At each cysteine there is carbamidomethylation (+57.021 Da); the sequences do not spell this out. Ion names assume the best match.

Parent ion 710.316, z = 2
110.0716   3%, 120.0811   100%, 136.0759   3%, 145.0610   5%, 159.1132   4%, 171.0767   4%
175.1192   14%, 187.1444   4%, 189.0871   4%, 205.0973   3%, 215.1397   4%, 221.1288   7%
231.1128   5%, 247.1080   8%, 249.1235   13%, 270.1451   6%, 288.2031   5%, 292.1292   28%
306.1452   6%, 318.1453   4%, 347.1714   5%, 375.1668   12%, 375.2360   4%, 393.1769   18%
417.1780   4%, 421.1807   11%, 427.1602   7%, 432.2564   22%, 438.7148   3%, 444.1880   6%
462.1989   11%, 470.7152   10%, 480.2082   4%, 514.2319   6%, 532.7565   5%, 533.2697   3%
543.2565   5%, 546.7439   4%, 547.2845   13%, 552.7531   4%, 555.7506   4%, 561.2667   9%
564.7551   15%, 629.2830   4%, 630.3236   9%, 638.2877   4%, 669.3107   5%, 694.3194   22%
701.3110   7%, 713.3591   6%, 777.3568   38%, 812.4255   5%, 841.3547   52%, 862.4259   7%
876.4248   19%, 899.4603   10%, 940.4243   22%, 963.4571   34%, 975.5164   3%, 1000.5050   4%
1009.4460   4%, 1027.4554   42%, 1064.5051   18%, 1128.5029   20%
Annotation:
175.1192 → y1 +R
288.2031 → y2 +L
375.2360 → y3 +S
432.2564 → y4 +G
547.2845 → y5 +D
694.3194 → y6 +M(ox)
841.3547 → y7 +M(ox)
421.1807 → y7^2
940.4243 → y8 +V
470.7152 → y8^2
1027.4554 → y9 +S
514.2319 → y9^2
1128.5029 → y10 +T
564.7551 → y10^2
638.2877 → y11^2 +F
145.0610 → b2 +SG
292.1292 → b3 +F
393.1769 → b4 +T
480.2082 → b5 +S
630.3236 → y6-CH4SO
777.3568 → y7-CH4SO
876.4248 → y8-CH4SO
438.7148 → y8-CH4SO^2
963.4571 → y9-CH4SO
1009.4460 → y9-H2O
1064.5051 → y10-CH4SO
532.7565 → y10-CH4SO^2
555.7506 → y10-H2O^2
629.2830 → y11-H2O^2
375.1668 → b4-H2O
462.1989 → b5-H2O
561.2667 → b6-H2O
701.3110 → prec-H2O^2
171.0767 → internal TS-H2O
189.0871 → internal TS
205.0973 → internal GF
221.1288 → internal FT-CO
231.1128 → internal FT-H2O
249.1235 → internal FT
306.1452 → internal GFT
120.0811 → imm. F
Shortlist:
#1 SGFTSVM(ox)M(ox)DGSLR [0.99]
Backbone bonds with an ion: 11 of 12
Precursor neutral mass: 1418.617 Da
Residues the ladder does not order: S1-G2

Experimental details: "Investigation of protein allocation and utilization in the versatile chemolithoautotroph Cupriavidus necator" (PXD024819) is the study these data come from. Biological source: Cupriavidus necator H16. The enzyme used for digestion was trypsin. Recorded with HCD fragmentation (instrument: Q Exactive HF).